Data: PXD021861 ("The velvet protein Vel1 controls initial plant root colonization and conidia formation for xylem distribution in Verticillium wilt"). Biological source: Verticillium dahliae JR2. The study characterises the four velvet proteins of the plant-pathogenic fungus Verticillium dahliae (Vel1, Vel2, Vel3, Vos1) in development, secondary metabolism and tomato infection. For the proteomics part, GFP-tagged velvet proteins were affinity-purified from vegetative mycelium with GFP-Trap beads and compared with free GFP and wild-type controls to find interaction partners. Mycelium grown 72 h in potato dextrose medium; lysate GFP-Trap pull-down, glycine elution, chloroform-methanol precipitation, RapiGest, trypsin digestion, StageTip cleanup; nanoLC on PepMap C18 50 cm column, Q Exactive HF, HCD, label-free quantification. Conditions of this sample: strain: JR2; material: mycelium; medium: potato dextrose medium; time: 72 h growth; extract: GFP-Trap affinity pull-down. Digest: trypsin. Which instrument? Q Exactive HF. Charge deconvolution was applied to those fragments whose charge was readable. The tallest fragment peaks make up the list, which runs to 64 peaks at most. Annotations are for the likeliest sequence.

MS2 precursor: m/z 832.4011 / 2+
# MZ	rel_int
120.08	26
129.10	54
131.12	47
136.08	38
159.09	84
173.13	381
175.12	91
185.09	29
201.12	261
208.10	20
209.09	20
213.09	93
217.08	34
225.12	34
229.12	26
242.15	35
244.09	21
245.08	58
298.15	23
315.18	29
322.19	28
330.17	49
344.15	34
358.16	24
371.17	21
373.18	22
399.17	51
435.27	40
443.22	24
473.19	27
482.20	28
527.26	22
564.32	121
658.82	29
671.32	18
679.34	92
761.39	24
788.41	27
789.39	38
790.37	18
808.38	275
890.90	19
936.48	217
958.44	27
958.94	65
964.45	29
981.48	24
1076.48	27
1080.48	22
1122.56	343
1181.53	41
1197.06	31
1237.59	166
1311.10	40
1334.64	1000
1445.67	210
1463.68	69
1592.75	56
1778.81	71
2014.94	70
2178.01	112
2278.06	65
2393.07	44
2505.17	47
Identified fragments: 175.12 = y1, 322.19 = y2, 435.27 = y3, 564.32 = y4, 679.34 = y5, 808.38 = y6, 936.48 = y7, 1122.56 = y8, 1237.59 = y9, 1334.64 = y10, 1463.68 = y11, 201.12 = b2, 330.17 = b3, 790.37 = y6-H2O, 658.82 = y10-H2O^2, 1445.67 = y11-H2O, 173.13 = a2, 185.09 = int(PD-CO), 213.09 = int(PD), 217.08 = int(ED-CO), 245.08 = int(ED), 315.18 = int(WK), 358.16 = int(DEL), 399.17 = int(PDW), 527.26 = int(PDWK), 120.08 = imm. F, 159.09 = imm. W
Putative peptide: SLEPDWKEDELFR, 99%
Formula: C75H110N18O25
Theoretical neutral mass: 1662.7890 Da
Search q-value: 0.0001
Source protein: Glucose-6-phosphate 1-dehydrogenase (BJF96_g4706, A0A2J8CK83)
Protein positions: 173-185
Organism: Verticillium dahliae
Neutral mass: 1662.788 Da
Order not shown by the fragments: S1-L2